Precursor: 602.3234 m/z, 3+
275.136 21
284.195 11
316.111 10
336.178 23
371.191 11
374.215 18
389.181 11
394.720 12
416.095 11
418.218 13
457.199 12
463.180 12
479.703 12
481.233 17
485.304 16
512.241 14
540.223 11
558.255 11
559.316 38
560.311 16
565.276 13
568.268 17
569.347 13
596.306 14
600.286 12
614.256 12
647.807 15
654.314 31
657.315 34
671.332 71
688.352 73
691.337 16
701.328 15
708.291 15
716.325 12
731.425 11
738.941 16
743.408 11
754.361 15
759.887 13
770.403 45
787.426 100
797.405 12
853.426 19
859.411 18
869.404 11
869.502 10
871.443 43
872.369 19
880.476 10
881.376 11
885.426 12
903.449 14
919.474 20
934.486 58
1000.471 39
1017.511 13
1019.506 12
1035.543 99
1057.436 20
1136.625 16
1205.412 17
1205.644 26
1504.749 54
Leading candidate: TLAEGQAVTFVEVQGQK
Est. probability: 0.90
Not ruled out: nothing close
Monoisotopic mass: 1803.9367 Da
Precursor mass error: +6.5 ppm
Share of listed intensity explained: 46%
Backbone bonds with an ion: 7 of 16
Observed mass: 1803.948 Da
Fragment ions:
ion	m/z
internal-LAEG	371.191
y5	559.316
precursor-H2O+++	596.306
b6	600.286
b7-NH3	654.314
b7	671.332
y6	688.352
b8	770.403
y7	787.426
b9-H2O	853.426
b9	871.443
y8	934.486
y9-H2O	1017.511
y9	1035.543
y11	1205.644

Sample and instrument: Peptides were produced with trypsin as the protease. Instrument | timsTOF Pro.